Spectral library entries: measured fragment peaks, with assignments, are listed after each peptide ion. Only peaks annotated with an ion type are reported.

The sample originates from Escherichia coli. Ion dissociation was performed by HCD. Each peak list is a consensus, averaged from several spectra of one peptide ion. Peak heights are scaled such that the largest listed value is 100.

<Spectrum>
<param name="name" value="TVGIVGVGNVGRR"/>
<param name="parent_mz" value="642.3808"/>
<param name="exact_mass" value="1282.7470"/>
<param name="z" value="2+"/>
<peaks>
<ion mz="112.088" intensity="22" label="imm R-NH3"/>
<ion mz="173.129" intensity="100" label="a2"/>
<ion mz="175.120" intensity="77" label="y1"/>
<ion mz="201.124" intensity="63" label="b2"/>
<ion mz="258.146" intensity="84" label="b3"/>
<ion mz="343.235" intensity="38" label="a4"/>
<ion mz="371.230" intensity="38" label="b4"/>
<ion mz="457.272" intensity="19" label="y9++"/>
<ion mz="542.328" intensity="50" label="y11++"/>
<ion mz="633.382" intensity="33" label="prec-H2O++"/>
<ion mz="658.375" intensity="24" label="y6"/>
<ion mz="814.468" intensity="35" label="y8"/>
<ion mz="913.539" intensity="29" label="y9"/>
<ion mz="1066.616" intensity="24" label="y11-NH3"/>
<ion mz="1083.646" intensity="17" label="y11"/>
<ion mz="1109.646" intensity="19" label="b12"/>
</peaks>
</Spectrum>
Estimated probability: 0.99

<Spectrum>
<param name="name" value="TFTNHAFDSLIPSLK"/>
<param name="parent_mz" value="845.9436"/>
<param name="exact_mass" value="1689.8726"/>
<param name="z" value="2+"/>
<peaks>
<ion mz="110.071" intensity="98" label="imm H"/>
<ion mz="120.081" intensity="98" label="imm F"/>
<ion mz="129.102" intensity="72" label="y1-H2O"/>
<ion mz="130.087" intensity="38" label="y1-NH3"/>
<ion mz="147.113" intensity="79" label="y1"/>
<ion mz="221.129" intensity="72" label="a2"/>
<ion mz="249.124" intensity="19" label="b2"/>
<ion mz="260.197" intensity="41" label="y2"/>
<ion mz="298.140" intensity="100" label="internal DSL-H2O"/>
<ion mz="316.151" intensity="53" label="internal DSL"/>
<ion mz="347.232" intensity="20" label="y3"/>
<ion mz="444.281" intensity="81" label="y4"/>
<ion mz="672.310" intensity="22" label="b6"/>
<ion mz="934.410" intensity="20" label="b8"/>
<ion mz="1021.439" intensity="20" label="b9"/>
<ion mz="1116.517" intensity="15" label="b10-H2O"/>
</peaks>
</Spectrum>
Estimated probability: 0.99